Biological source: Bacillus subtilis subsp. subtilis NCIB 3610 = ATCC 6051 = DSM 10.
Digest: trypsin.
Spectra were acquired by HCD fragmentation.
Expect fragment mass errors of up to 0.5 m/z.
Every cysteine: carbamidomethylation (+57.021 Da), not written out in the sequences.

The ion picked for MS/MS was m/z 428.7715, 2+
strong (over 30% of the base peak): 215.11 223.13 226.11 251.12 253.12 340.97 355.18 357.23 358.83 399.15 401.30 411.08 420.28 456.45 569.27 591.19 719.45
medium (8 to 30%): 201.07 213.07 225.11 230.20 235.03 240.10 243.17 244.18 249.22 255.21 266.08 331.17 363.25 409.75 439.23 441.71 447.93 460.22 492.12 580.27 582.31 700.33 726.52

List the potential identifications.
RAIDIIR (highly likely, 90%)

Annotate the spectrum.
340.97 is b3, 401.30 is y3, 439.23 is b4-NH3, 569.27 is b5, 700.33 is y6